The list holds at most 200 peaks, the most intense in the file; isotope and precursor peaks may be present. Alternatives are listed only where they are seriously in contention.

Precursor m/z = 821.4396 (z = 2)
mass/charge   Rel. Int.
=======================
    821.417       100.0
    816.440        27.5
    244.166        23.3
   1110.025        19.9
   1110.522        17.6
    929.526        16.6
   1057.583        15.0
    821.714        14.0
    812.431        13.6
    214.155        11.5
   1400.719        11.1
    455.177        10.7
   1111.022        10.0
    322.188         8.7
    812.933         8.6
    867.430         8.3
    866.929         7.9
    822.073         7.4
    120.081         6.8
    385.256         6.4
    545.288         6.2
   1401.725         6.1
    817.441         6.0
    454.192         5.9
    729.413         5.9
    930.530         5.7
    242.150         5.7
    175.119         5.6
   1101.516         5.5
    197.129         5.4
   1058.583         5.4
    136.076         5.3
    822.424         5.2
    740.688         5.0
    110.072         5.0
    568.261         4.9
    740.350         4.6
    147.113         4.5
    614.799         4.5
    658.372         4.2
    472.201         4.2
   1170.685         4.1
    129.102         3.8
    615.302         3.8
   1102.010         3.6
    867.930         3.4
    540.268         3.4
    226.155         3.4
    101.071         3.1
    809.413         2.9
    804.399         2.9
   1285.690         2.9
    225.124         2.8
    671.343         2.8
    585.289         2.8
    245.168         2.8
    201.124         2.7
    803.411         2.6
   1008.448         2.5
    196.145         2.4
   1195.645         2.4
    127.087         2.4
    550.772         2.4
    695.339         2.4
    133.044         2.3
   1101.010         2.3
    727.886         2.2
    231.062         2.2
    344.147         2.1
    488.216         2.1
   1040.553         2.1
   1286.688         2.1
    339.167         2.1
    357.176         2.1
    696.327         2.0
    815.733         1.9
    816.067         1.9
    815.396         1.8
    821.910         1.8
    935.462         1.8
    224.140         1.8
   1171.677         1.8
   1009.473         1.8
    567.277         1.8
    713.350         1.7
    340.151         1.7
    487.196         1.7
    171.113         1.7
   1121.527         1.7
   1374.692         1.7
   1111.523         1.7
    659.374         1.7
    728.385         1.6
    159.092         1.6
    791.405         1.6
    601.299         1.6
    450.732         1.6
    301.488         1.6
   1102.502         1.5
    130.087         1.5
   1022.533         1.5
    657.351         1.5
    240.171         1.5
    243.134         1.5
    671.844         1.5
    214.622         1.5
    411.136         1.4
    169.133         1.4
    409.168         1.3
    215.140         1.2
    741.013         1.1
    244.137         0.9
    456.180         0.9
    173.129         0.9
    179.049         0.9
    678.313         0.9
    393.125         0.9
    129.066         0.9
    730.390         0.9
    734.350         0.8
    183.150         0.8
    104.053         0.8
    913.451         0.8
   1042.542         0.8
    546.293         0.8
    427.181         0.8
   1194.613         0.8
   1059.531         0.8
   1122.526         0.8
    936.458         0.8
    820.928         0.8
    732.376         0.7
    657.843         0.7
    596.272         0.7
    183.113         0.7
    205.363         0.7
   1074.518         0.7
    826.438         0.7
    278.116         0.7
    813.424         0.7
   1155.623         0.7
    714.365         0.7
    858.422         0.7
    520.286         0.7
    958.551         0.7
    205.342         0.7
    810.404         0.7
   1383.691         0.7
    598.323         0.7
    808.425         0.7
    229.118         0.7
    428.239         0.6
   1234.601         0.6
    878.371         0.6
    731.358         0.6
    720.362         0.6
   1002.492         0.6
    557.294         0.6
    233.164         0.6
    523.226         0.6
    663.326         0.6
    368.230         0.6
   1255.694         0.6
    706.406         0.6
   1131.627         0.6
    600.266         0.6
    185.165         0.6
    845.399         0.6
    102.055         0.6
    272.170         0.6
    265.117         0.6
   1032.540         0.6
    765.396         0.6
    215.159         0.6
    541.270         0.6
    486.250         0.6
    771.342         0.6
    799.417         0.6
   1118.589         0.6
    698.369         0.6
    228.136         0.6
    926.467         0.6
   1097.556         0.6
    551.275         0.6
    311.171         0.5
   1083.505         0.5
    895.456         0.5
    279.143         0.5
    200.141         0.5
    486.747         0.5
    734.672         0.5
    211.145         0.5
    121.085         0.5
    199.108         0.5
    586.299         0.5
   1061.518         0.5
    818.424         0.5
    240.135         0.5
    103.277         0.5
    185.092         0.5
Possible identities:
1) QIDDLQISALC(cam)PLR	probable
Modifications: carbamidomethylation on C11
Chemical formula: C70H120N20O23S
Intensity explained: 36%
Residues the ladder does not order: Q1-I2, P12-L13
Peak labels:
m/z 101.071: a1
m/z 133.044: imm C(cam)
m/z 173.129: IS-28 internal
m/z 175.119: y1
m/z 183.113: IS-18 internal
m/z 183.150: PL-28 internal
m/z 201.124: IS internal
m/z 211.145: PL internal
m/z 214.155: a2
m/z 215.159: a2 isotope
m/z 224.140: b2-18
m/z 225.124: b2-17
m/z 229.118: ID internal
m/z 231.062: DD internal
m/z 242.150: b2
m/z 339.167: b3-18
m/z 340.151: b3-17
m/z 344.147: IDD internal
m/z 357.176: b3
m/z 368.230: y3-17
m/z 385.256: y3
m/z 454.192: b4-18
m/z 455.177: b4-17
m/z 456.180: b4-17 isotope
m/z 472.201: b4
m/z 520.286: y9-18^2
m/z 545.288: y4
m/z 546.293: y4 isotope
m/z 557.294: a5
m/z 567.277: b5-18
m/z 568.261: b5-17
m/z 585.289: b5
m/z 658.372: y5
m/z 659.374: y5 isotope
m/z 695.339: b6-18
m/z 696.327: b6-17
m/z 713.350: b6
m/z 729.413: y6
m/z 799.417: y7-17
m/z 808.425: b7-18
m/z 812.431: precursor-18^2
m/z 812.933: precursor-18^2 isotope
m/z 816.440: y7
m/z 817.441: y7 isotope
m/z 826.438: b7
m/z 895.456: b8-18
m/z 929.526: y8
m/z 930.530: y8 isotope
m/z 1040.553: y9-17
m/z 1057.583: y9
m/z 1058.583: y9 isotope
m/z 1285.690: y11
m/z 1286.688: y11 isotope
m/z 1383.691: y12-17
m/z 1400.719: y12
m/z 1401.725: y12 isotope

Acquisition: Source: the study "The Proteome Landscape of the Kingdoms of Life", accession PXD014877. Sample conditions: organism: Gallus gallus; fraction: high-pH fraction 7. Proteins were subjected to digestion with trypsin. Instrument: Q Exactive, HCD.